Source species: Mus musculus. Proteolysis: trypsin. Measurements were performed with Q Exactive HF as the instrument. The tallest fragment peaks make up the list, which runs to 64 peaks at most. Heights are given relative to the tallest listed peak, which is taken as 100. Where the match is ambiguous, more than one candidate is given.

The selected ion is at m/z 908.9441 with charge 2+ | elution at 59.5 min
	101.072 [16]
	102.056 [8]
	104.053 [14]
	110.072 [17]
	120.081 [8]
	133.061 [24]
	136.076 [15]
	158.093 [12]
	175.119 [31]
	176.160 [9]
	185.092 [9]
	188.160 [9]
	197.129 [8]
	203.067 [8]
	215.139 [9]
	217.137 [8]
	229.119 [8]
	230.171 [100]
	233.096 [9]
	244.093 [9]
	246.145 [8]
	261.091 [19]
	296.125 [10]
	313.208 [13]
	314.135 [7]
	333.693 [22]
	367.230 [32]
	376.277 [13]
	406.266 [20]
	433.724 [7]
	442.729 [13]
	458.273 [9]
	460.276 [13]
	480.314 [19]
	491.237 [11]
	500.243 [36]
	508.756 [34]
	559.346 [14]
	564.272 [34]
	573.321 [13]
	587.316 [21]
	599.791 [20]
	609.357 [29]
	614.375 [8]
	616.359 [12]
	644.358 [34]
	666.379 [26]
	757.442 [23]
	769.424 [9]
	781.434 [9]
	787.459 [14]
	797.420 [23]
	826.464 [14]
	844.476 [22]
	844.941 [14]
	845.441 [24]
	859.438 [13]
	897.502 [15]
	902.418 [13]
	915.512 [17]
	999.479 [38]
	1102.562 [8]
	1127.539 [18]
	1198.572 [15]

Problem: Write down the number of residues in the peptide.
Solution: Peptide length = 14 residues.

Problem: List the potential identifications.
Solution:
1. (+229.16)-HLEGMSDQAIMELN: 0.99

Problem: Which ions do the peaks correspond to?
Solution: 101.072 = imm(Q) | 102.056 = imm(E) | 104.053 = imm(M) | 110.072 = imm(H) | 133.061 = y1 | 229.119 = y2-NH3 | 230.171 = whole tag | 246.145 = y2 | 367.230 = b1 | 480.314 = b2 | 491.237 = b7-H2O²⁺ | 500.243 = b7²⁺ | 564.272 = b8²⁺ | 599.791 = b9²⁺ | 609.357 = b3 | 666.379 = b4 | 769.424 = a5 | 797.420 = b5 | 999.479 = b7 | 1127.539 = b8 | 1198.572 = b9

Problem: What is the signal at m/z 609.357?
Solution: m/z 609.357: b3, the first 3 residues (HLE), charge 1+.

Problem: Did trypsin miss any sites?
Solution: Missed cleavages: none.

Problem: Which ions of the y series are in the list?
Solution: y1 and y2.

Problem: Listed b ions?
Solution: b1, b2, b3, b4, b5, b7, b8 and b9.